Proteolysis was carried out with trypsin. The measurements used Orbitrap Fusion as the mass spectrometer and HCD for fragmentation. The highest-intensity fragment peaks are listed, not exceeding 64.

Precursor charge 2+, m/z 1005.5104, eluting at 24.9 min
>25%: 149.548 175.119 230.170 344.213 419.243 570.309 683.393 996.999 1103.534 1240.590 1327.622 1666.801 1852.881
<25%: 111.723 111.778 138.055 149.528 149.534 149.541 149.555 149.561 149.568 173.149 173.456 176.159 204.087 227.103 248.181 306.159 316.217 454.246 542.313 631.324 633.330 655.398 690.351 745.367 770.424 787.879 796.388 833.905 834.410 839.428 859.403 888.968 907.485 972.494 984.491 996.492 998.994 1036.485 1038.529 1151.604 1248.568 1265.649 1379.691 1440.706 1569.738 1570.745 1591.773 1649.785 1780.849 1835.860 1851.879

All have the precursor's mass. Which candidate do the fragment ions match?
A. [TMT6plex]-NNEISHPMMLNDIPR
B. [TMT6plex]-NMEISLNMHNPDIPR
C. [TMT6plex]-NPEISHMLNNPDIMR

Best fit: C
Looking at matched b and y ions, we get 4 for A, 4 for B and 27 for C.

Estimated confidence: near certain
Peak labels: [(175.119, "y1+"), (227.103, "int PE"), (230.170, "whole tag"), (306.159, "y2+"), (316.217, "a1+"), (344.213, "b1+"), (419.243, "y3+"), (542.313, "a3+"), (570.309, "b3+"), (631.324, "y5+"), (633.330, "b9++"), (655.398, "a4+"), (683.393, "b4+"), (690.351, "b10++"), (745.367, "y6+"), (770.424, "b5+"), (787.879, "b12-NH3++"), (796.388, "b12++"), (833.905, "y14++"), (834.410, "y14++ isotope"), (859.403, "y7+"), (907.485, "b6+"), (972.494, "y8+"), (996.999, "precursor-NH3++"), (1038.529, "b7+"), (1103.534, "y9+"), (1151.604, "b8+"), (1240.590, "y10+"), (1265.649, "b9+"), (1327.622, "y11+"), (1379.691, "b10+"), (1440.706, "y12+"), (1569.738, "y13+"), (1570.745, "y13+ isotope"), (1591.773, "b12+"), (1649.785, "y14-NH3+"), (1666.801, "y14+")]